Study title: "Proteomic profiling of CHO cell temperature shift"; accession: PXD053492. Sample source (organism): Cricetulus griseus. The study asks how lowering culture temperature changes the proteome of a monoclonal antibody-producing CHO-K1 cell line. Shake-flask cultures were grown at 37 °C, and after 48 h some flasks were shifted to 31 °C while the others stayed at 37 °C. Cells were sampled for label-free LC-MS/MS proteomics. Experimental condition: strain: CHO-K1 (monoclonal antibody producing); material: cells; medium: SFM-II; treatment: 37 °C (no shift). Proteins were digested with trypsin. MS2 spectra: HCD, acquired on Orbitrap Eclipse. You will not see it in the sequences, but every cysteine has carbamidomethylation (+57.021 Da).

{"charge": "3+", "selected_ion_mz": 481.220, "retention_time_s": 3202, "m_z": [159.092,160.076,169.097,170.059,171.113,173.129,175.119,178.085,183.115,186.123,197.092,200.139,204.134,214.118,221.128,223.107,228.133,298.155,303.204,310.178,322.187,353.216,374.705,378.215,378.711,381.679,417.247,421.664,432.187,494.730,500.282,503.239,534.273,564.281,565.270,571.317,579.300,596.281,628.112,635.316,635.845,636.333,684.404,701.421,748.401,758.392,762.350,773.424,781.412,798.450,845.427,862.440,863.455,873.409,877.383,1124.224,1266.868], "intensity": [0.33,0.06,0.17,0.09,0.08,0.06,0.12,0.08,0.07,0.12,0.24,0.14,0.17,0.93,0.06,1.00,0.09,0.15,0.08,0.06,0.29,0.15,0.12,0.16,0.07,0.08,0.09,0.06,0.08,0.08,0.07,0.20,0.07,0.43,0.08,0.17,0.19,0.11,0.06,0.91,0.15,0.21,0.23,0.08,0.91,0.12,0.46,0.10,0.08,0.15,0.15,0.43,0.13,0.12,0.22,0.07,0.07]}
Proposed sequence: SYWKDPNNDFR, 0.99
Elemental formula: C65H88N18O20
Explained intensity: 26%
Bonds covered: 6 of 10
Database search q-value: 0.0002
Observed mass: 1440.638 Da
Residues whose order the peaks leave open: S1-Y2, P6-D9
Matched peaks: 175.12: y(1); 322.19: y(2); 762.35: y(6); 381.68: y(6)++; 877.38: y(7); 503.24: y(8)++; 596.28: y(9)++; 565.27: b(4); 494.73: y(8)-NH3++; 223.11: a(2); 159.09: imm(W)
Looks chimeric with: VNLAM[+15.9949]NVGK/2 at m/z 481.26, with 204.13: y(2); 214.12: b(2); 303.20: y(3); 417.25: y(4); 564.28: y(5); 635.32: y(6); 748.40: y(7); 862.44: y(8)